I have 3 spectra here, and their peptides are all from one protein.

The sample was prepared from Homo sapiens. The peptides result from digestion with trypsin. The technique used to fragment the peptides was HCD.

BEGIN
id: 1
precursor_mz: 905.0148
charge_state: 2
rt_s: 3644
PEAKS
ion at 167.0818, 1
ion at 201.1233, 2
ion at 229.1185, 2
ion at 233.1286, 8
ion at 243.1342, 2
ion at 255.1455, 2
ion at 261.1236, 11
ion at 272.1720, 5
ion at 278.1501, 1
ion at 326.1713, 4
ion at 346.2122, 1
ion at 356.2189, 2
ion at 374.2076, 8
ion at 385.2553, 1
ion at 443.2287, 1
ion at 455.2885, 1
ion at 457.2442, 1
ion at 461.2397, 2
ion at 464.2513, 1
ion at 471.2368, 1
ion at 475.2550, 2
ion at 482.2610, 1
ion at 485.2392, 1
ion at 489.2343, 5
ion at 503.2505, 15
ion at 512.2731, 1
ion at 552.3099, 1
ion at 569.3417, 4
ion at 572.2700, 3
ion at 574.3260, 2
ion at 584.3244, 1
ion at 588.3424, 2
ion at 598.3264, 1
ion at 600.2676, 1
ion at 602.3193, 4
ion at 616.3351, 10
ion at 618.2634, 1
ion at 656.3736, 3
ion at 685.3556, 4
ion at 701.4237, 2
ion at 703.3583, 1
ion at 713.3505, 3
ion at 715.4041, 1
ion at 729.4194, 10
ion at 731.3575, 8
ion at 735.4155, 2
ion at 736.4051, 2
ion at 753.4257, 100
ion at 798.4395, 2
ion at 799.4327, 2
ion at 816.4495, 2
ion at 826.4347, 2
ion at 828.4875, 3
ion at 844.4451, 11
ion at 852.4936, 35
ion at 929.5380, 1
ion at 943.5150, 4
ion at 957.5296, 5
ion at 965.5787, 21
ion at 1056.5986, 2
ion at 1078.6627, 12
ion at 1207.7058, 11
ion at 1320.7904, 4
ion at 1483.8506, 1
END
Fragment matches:
272.1720  y2 +PR
385.2553  y3 +L
569.3417  y5 +PS
656.3736  y6 +S
753.4257  y7 +P
852.4936  y8 +V
965.5787  y9 +L
1078.6627  y10 +L
1207.7058  y11 +E
1320.7904  y12 +L
1483.8506  y13 +Y
229.1185  b2 +DL
326.1713  b3 +P
489.2343  b4 +Y
602.3193  b5 +L
731.3575  b6 +E
844.4451  b7 +L
957.5296  b8 +L
1056.5986  b9 +V
255.1455  y2-NH3
552.3099  y5-NH3
735.4155  y7-H2O
736.4051  y7-NH3
713.3505  b6-H2O
826.4347  b7-H2O
201.1233  a2
461.2397  a4
574.3260  a5
816.4495  a7
929.5380  a8
233.1286  internal PY-CO
243.1342  internal LE
261.1236  internal PY
356.2189  internal LEL
374.2076  internal LPY
455.2885  internal ELLV
482.2610  internal PSPSL
503.2505  internal PYLE
616.3351  internal PYLEL
729.4194  internal PYLELL
Candidate sequences:
1. DLPYLELLVPSPSLPR, probability 0.99

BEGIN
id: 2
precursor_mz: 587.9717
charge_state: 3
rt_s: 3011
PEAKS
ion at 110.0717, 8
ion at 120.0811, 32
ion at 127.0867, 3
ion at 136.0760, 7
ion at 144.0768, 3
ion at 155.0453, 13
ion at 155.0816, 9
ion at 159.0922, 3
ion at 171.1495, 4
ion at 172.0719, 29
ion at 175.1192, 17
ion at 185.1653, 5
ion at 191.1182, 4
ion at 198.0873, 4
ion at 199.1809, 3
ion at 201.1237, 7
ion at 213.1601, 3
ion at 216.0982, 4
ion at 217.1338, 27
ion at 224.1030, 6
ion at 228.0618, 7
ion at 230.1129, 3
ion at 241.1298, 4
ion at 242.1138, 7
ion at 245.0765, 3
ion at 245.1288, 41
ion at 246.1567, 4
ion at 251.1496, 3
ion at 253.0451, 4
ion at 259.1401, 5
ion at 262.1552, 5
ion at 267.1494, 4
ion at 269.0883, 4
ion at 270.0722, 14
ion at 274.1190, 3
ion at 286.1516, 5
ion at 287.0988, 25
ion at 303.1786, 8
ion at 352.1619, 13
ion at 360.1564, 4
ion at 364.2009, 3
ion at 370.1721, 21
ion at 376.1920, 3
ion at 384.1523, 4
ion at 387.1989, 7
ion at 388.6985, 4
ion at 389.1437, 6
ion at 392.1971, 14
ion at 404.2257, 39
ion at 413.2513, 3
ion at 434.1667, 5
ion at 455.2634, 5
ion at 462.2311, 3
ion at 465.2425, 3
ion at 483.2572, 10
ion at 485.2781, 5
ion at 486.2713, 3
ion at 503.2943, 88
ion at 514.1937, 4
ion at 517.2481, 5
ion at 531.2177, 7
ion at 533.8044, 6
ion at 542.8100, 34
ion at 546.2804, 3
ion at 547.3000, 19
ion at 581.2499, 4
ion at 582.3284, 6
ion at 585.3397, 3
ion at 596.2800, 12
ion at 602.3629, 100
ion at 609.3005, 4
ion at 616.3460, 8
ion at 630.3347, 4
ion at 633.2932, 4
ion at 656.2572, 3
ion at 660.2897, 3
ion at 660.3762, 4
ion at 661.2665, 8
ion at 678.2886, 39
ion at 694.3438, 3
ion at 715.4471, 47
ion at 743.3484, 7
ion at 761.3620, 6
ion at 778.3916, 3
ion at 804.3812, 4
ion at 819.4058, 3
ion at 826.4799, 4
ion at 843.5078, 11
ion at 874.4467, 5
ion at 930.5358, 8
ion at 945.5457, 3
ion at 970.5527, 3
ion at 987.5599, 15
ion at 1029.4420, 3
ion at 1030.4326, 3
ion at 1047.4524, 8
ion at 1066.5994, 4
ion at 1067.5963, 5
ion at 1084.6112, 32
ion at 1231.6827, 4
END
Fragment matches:
175.1192  y1 +R
303.1786  y2 +Q
404.2257  y3 +T
503.2943  y4 +V
602.3629  y5 +V
715.4471  y6 +L
843.5078  y7 +Q
930.5358  y8 +S
987.5599  y9 +G
1084.6112  y10 +P
542.8100  y10(2+)
1231.6827  y11 +F
616.3460  y11(2+)
172.0719  b2 +NG
287.0988  b3 +D
384.1523  b4 +P
531.2177  b5 +F
678.2886  b6 +F
1047.4524  b10
286.1516  y2-NH3
387.1989  y3-NH3
486.2713  y4-NH3
585.3397  y5-NH3
826.4799  y7-NH3
413.2513  y7-H2O(2+)
1066.5994  y10-H2O
533.8044  y10-H2O(2+)
155.0453  b2-NH3
269.0883  b3-H2O
270.0722  b3-NH3
514.1937  b5-NH3
661.2665  b6-NH3
1029.4420  b10-H2O
1030.4326  b10-NH3
144.0768  a2
127.0867  internal PG-CO
155.0816  internal PG
185.1653  internal LV-CO
198.0873  internal SQ-H2O
201.1237  internal VT
213.1601  internal LV
216.0982  internal SQ
217.1338  internal PF-CO
224.1030  internal PGS-H2O
230.1129  internal TQ
242.1138  internal PGS
245.1288  internal PF
360.1564  internal DPF
370.1721  internal PGSQ
392.1971  internal PFF
483.2572  internal PGSQL
582.3284  internal PGSQLV
120.0811  imm F
1067.5963  y10-H2O 13C
Candidate sequences:
1. NGDPFFPGSQLVVTQR, probability 0.99

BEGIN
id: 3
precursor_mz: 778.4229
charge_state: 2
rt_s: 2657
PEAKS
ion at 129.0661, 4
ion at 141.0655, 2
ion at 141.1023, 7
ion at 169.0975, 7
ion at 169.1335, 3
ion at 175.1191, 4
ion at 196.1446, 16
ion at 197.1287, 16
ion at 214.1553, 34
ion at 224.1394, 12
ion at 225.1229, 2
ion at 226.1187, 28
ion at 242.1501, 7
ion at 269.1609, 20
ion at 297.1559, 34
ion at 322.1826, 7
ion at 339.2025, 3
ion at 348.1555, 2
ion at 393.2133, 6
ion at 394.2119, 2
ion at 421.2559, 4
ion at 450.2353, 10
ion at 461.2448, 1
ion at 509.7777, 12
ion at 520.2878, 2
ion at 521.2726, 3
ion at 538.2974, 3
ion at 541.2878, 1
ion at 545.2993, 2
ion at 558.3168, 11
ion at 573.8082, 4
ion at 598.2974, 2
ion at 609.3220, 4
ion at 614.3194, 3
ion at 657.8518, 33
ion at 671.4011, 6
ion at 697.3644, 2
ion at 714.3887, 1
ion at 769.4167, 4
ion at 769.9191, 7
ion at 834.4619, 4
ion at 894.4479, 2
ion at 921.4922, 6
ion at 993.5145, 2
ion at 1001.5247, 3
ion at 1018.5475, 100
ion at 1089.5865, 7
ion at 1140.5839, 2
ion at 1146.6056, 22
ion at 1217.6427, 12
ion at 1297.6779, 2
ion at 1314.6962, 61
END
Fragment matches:
175.1191  y1 +R
421.2559  y3 +VF
558.3168  y4 +H
671.4011  y5 +I
834.4619  y6 +Y
921.4922  y7 +S
1018.5475  y8 +P
509.7777  y8(2+)
1089.5865  y9 +A
545.2993  y9(2+)
1146.6056  y10 +G
573.8082  y10(2+)
1217.6427  y11 +A
609.3220  y11(2+)
1314.6962  y12 +P
657.8518  y12(2+)
714.3887  y13(2+) +L
242.1501  b2 +QL
339.2025  b3 +P
538.2974  b6 +AGA
541.2878  y4-NH3
1001.5247  y8-NH3
1297.6779  y12-NH3
224.1394  b2-H2O
225.1229  b2-NH3
393.2133  b4-NH3
450.2353  b5-NH3
520.2878  b6-H2O
521.2726  b6-NH3
214.1553  a2
769.4167  prec-H2O(2+)
129.0661  internal AG
141.1023  internal PA-CO
169.0975  internal PA
226.1187  internal PAG
297.1559  internal PAGA
348.1555  internal PSY
394.2119  internal PAGAP
598.2974  internal PSYIH
697.3644  internal PSYIHV
769.9191  prec-H2O(2+) 13C
Candidate sequences:
1. QLPAGAPSYIHVFR, probability 0.99

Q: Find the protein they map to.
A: Doublecortin domain-containing protein 2B (DCDC2B, A2VCK2).

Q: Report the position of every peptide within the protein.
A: NGDPFFPGSQLVVTQR (16-31), QLPAGAPSYIHVFR (122-135), DLPYLELLVPSPSLPR (207-222).

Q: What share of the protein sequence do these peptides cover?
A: 46 of 349 residues (13%).